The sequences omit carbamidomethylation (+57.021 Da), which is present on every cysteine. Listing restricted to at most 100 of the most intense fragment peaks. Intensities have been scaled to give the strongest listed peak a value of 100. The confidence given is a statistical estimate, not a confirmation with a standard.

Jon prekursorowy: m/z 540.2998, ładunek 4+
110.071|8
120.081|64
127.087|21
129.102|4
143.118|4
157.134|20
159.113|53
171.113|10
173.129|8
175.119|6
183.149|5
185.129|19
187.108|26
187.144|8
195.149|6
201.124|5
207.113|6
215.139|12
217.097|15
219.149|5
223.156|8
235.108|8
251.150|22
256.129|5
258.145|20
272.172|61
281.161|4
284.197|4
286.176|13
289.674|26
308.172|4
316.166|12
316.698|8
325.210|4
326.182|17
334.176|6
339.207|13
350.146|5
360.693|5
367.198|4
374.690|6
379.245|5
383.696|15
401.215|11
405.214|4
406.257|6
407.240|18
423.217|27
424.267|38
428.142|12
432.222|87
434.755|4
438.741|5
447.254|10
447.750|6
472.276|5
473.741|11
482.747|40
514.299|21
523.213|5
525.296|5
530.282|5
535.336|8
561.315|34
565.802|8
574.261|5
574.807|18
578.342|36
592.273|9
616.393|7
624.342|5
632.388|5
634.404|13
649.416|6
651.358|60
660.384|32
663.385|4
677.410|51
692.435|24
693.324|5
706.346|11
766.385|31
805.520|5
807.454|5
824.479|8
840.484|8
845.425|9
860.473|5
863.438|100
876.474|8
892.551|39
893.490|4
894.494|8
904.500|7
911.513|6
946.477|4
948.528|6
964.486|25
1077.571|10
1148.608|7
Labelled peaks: 863.438 [y7], 432.222 [y7^2], 120.081 [immonium F], 272.172 [y2], 651.358 [y5], 159.113 [int. SV-28], 677.410 [b6], 482.747 [y8^2], 578.342 [b5], 561.315 [b5-17], 660.384 [b6-17], 766.385 [y6], 423.217 [y7-18^2], 289.674 [b5^2], 187.108 [int. SV], 964.486 [y8], 251.150 [b2], 514.299 [y4], 258.145 [int. SVA], 157.134 [int. AI-28], 185.129 [int. AI], 407.240 [b4], 574.807 [y10^2], 326.182 [y5^2], 217.097 [int. FS-18], 383.696 [y6^2], 339.207 [b6^2], 286.176 [int. AIT], 316.166 [int. VFS-18], 215.139 [int. IT], 473.741 [y8-18^2], 401.215 [y3], 447.254 [b8-18^2], 1077.571 [y9], 171.113 [int. LG], 845.425 [y7-18], 592.273 [int. PDHLE], 110.071 [immonium H], 223.156 [a2], 824.479 [b7], 235.108 [int. FS], 565.802 [y10-18^2], 876.474 [y15^2], 187.144 [int. IT-28], 1148.608 [y10], 334.176 [int. VFS], 207.113 [int. FS-28], 175.119 [y1], 447.750 [b8-17^2], 911.513 [b8], 649.416 [a6], 374.690 [y6-18^2], 807.454 [b7-17], 530.282 [y9-18^2], 624.342 [y11^2], 350.146 [int. PDH], 379.245 [a4], 946.477 [y8-18], 405.214 [int. FSVA], 308.172 [b3], 143.118 [int. LG-28], 284.197 [int. VAI], 281.161 [b5-17^2]
Proposed peptide: HLGVK[+43.0058]VFSVAITPDHLEPR
Reliability: 0.90
Other candidates: none close
Mods: carbamylation on K5
Theoretical neutral mass: 2157.1695 Da
Mass error: +0.3 ppm
Matched intensity: 79%
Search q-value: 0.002
Protein: Collagen alpha-1(VI) chain (COL6A1, P12109)
Organism: Homo sapiens
Observed mass: 2157.170 Da
Order taken from the database: H1-L2

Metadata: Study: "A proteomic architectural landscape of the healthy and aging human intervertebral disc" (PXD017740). Sample source (organism): Homo sapiens. Enzymatic digestion was performed using trypsin. Spectra were recorded on Orbitrap Fusion Lumos using HCD fragmentation.